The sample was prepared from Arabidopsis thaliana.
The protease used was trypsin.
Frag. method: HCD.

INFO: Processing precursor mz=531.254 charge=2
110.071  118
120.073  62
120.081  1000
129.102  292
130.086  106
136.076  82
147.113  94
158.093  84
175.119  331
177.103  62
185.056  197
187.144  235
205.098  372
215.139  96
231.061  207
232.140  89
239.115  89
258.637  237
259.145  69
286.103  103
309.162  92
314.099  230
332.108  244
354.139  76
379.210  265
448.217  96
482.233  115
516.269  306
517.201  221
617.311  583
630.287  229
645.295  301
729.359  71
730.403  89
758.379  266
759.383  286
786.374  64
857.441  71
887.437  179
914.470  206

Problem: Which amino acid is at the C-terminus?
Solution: R = arginine.

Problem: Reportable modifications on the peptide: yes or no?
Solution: Negative.

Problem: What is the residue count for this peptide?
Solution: Residues: 9.

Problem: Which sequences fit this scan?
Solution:
1. DDTITHFGR - 0.99

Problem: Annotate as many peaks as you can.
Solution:
imm H 110.071
imm F 120.081
y1-NH3+ 158.093
y1+ 175.119
int. FG-CO 177.103
int. TI-CO 187.144
int. FG 205.098
int. TI 215.139
b2+ 231.061
y2+ 232.140
int. TH 239.115
y4++ 258.637
y5++ 309.162
b3-H2O+ 314.099
b3+ 332.108
y3+ 379.210
y4+ 516.269
y5+ 617.311
y6+ 730.403

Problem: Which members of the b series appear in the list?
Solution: b2 and b3.

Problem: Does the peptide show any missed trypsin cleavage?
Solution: None present.

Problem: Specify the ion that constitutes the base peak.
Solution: m/z 120.081 is imm F: the immonium ion of phenylalanine.